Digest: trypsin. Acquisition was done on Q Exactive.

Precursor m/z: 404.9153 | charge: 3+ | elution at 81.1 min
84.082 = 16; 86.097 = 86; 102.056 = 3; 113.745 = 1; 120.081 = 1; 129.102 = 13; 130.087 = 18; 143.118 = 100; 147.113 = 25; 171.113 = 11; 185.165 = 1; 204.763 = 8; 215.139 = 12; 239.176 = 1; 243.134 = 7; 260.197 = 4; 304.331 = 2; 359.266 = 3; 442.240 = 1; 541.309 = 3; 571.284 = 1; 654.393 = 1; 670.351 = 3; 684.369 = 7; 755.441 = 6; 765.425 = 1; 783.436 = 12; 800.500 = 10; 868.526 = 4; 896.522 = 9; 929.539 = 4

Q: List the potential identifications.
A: GILEAVRDVIK
Probability correct: 99%

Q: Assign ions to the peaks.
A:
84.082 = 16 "K-NH3 immonium"; 86.097 = 86 "L/I immonium"; 102.056 = 3 "E immonium"; 113.745 = 1 "?"; 120.081 = 1 "?"; 129.102 = 13 "y1-H2O"; 130.087 = 18 "y1-NH3"; 143.118 = 100 "a2"; 147.113 = 25 "y1"; 171.113 = 11 "b2"; 185.165 = 1 "?"; 204.763 = 8 "?"; 215.139 = 12 "internal LE-CO"; 239.176 = 1 "?"; 243.134 = 7 "internal LE"; 260.197 = 4 "y2"; 304.331 = 2 "?"; 359.266 = 3 "y3"; 442.240 = 1 "internal AVRD"; 541.309 = 3 "?"; 571.284 = 1 "?"; 654.393 = 1 "?"; 670.351 = 3 "?"; 684.369 = 7 "?"; 755.441 = 6 "?"; 765.425 = 1 "?"; 783.436 = 12 "?"; 800.500 = 10 "y7"; 868.526 = 4 "?"; 896.522 = 9 "?"; 929.539 = 4 "y8"

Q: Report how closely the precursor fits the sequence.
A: Referenced to the computed m/z of 404.9152, the error is +0.2 ppm.

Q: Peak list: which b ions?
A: b2.

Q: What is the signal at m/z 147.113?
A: You are looking at y1 at m/z 147.113, which corresponds to the last residue (K), charge 1+.

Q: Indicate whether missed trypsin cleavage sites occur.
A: The count is 1, after R7.